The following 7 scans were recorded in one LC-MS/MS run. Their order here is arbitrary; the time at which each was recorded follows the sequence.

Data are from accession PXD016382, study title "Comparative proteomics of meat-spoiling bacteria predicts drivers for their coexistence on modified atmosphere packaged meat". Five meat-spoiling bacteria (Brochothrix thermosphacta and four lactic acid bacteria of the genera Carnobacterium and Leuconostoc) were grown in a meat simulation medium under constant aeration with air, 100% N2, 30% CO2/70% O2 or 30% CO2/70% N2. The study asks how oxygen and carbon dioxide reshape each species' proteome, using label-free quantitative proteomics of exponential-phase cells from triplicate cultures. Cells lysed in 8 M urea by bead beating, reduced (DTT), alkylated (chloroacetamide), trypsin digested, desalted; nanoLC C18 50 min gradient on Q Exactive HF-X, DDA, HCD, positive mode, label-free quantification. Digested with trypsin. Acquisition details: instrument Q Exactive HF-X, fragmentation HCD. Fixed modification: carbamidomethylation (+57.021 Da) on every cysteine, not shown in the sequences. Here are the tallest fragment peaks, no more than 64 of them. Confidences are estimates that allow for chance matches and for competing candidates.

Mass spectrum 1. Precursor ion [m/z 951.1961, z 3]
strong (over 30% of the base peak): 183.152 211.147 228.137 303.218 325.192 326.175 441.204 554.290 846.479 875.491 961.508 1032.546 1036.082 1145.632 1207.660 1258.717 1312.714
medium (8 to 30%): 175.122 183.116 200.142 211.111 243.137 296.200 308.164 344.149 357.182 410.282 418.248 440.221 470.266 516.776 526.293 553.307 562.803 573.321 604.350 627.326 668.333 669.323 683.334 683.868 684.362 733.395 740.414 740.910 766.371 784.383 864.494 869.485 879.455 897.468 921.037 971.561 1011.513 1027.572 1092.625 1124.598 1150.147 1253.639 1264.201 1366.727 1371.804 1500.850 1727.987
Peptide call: INPLDDIETINLELILADLESVDKR
Estimated probability: 0.99
Explained peaks:
175.122	y1
183.152	int PL-CO
200.142	a2
211.111	b2-NH3
211.147	int PL
228.137	b2
243.137	int IE
303.218	y2
308.164	b3-NH3
325.192	b3
326.175	int PLD
344.149	int LDD
357.182	int NLE
418.248	y3
440.221	int NPLD
441.204	int PLDD
470.266	int INLE
516.776	y9^2
553.307	b5
554.290	int PLDDI
573.321	y10^2
604.350	y5
668.333	b6
683.334	int PLDDIE
733.395	y6
846.479	y7
864.494	y15^2
875.491	y23^3
921.037	y16^2
961.508	y8
971.561	y17^2
1011.513	b9
1027.572	y18-NH3^2
1032.546	y9
1036.082	y18^2
1092.625	y19^2
1124.598	b10
1145.632	y10
1150.147	y20^2
1207.660	y21^2
1258.717	y11
1264.201	y22^2
1312.714	y23^2
1371.804	y12
1500.850	y13
1727.987	y15
Elution time: 69.3 minutes

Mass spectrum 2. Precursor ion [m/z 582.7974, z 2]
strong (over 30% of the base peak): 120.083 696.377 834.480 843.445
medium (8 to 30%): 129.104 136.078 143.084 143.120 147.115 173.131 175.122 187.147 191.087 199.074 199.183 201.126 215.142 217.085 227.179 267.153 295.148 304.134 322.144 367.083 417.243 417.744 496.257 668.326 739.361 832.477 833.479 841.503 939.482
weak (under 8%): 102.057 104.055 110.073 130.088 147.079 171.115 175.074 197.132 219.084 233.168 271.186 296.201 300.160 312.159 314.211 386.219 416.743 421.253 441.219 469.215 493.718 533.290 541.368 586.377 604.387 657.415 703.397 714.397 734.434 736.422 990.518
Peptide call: SSFFISSFSR
Estimated probability: 0.99
Explained peaks:
120.083	imm(F)
147.079	a2
175.074	b2
175.122	y1
304.134	b3-H2O
322.144	b3
441.219	a4
469.215	b4
496.257	y4
696.377	y6
843.445	y7
990.518	y8
Elution time: 53.4 minutes

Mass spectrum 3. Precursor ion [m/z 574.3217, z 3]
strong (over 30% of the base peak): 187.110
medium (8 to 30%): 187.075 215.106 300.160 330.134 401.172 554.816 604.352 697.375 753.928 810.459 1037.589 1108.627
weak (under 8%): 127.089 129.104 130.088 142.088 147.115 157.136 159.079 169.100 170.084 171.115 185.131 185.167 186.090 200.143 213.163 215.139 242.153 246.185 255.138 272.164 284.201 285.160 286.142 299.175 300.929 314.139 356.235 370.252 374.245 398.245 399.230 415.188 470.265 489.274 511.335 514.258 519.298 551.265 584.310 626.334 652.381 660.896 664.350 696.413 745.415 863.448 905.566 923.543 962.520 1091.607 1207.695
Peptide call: DVDALVANLIAHDQVK
Estimated probability: 0.99
Explained peaks:
129.104	y1-H2O
130.088	y1-NH3
147.115	y1
157.136	int AL-CO
159.079	int DA-CO
171.115	int VA
185.131	int AL
185.167	int LV-CO
186.090	int AN
187.075	int DA
187.110	a2
213.163	int LV
215.106	b2
246.185	y2
284.201	int ALV
285.160	int VAN
286.142	int VDA
299.175	int ANL
300.160	int DAL
330.134	b3
356.235	y3-H2O
374.245	y3
398.245	int LVAN
399.230	int VDAL
401.172	b4
489.274	y4
514.258	b5
519.298	y9^2
554.816	y10^2
604.352	y11^2
626.334	y5
652.381	y12-NH3^2
660.896	y12^2
696.413	y13^2
697.375	y6
745.415	y14-NH3^2
753.928	y14^2
810.459	y7
923.543	y8
1037.589	y9
1091.607	y10-NH3
1108.627	y10
1207.695	y11
Elution time: 60.4 minutes

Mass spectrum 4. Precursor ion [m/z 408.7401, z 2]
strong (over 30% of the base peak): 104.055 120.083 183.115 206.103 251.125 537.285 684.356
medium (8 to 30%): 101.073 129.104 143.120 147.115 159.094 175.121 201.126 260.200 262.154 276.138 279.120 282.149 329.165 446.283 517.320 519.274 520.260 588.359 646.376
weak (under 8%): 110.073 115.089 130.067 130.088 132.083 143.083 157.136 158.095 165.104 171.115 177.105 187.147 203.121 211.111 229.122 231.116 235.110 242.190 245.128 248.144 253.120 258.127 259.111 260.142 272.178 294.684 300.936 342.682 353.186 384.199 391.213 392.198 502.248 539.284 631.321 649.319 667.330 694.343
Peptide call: EVAAWIK
Estimated probability: 0.99
Explained peaks:
129.104	y1-H2O
130.088	y1-NH3
147.115	y1
159.094	imm(W)
201.126	a2
211.111	b2-H2O
229.122	b2
242.190	y2-H2O
260.200	y2
282.149	b3-H2O
294.684	y5^2
353.186	b4-H2O
446.283	y3
517.320	y4
588.359	y5
Elution time: 42.3 minutes

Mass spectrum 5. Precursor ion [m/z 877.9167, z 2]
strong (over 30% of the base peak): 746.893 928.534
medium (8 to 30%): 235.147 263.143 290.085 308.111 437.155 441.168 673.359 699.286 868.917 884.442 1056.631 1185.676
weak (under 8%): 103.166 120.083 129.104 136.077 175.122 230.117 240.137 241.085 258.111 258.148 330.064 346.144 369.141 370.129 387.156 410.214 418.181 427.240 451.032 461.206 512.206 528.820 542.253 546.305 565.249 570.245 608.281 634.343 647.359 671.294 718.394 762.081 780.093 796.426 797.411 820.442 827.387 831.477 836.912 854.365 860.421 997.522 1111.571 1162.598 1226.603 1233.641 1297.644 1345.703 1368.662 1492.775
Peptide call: QEEAADNISYAM[Oxidation]QLR
Estimated probability: 0.99
Explained peaks:
136.077	imm(Y)
175.122	y1
230.117	a2
241.085	b2-NH3
258.111	b2
369.141	b3-H2O
370.129	b3-NH3
387.156	b3
441.168	b4-NH3
512.206	b5-NH3
634.343	y5
797.411	y6
820.442	y7-CH4SO
854.365	b8-NH3
868.917	parent-H2O^2
884.442	y7
997.522	y8
1111.571	y9
1162.598	y10-CH4SO
1226.603	y10
1233.641	y11-CH4SO
1297.644	y11
1368.662	y12
Probable co-eluting peptide: YVFCEKPLATTAAGAR/2 at m/z 877.96, with b2 263.143, b3 410.214, y6 546.305, b4 570.245, y7 647.359, b5 699.286, y8 718.394, b6 827.387, y9 831.477, y10 928.534, y11 1056.631, y12 1185.676, y13 1345.703, y14 1492.775
Elution time: 41.1 minutes

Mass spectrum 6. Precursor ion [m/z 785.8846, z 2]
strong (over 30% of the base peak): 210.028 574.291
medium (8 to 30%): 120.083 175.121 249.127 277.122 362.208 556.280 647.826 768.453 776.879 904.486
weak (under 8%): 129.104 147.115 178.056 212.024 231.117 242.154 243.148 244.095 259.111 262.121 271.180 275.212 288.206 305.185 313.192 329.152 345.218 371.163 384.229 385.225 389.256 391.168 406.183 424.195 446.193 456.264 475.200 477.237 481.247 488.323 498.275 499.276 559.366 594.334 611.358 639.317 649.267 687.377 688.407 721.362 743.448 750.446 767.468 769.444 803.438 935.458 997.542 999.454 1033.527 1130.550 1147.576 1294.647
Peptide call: EFFNETDEAVNKK
Estimated probability: 0.99
Explained peaks:
120.083	imm(F)
129.104	y1-H2O
147.115	y1
243.148	int NK
244.095	int NE
249.127	a2
259.111	b2-H2O
262.121	int FN
275.212	y2
277.122	b2
389.256	y3
391.168	int FNE
406.183	b3-H2O
424.195	b3
488.323	y4
559.366	y5
574.291	y10^2
639.317	y11-NH3^2
647.826	y11^2
649.267	b5-H2O
688.407	y6
721.362	y12^2
776.879	parent-H2O^2
803.438	y7
904.486	y8
1033.527	y9
1130.550	y10-NH3
1147.576	y10
1294.647	y11
Elution time: 36.8 minutes

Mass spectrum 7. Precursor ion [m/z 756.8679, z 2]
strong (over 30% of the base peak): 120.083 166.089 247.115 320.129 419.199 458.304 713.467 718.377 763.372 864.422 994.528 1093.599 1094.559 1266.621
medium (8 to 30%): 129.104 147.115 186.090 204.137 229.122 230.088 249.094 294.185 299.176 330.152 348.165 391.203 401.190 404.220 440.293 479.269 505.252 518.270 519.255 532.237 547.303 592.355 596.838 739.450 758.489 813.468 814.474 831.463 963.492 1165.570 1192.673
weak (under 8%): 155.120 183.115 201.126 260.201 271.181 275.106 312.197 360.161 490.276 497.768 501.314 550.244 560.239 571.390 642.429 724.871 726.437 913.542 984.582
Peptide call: VM[Oxidation]TAMVTPFDAEGK
Estimated probability: 0.99
Explained peaks:
120.083	imm(F)
129.104	y1-H2O
147.115	y1
183.115	b2-CH4SO
204.137	y2
247.115	b2
330.152	b3-H2O
348.165	b3
360.161	int PFD
391.203	a4
401.190	b4-H2O
404.220	y4
419.199	b4
532.237	b5-H2O
550.244	b5
560.239	int PFDAE
724.871	parent-CH4SO^2
763.372	y7
864.422	y8
963.492	y9
1165.570	y11
1266.621	y12
Probable co-eluting peptide: DGFVVYIGRPTCK/2 at m/z 756.40, with b3 320.129, y4 505.252, b5 518.270, y6 718.377, y7 831.463, y8 994.528, y9 1093.599, y10 1192.673
Elution time: 46.2 minutes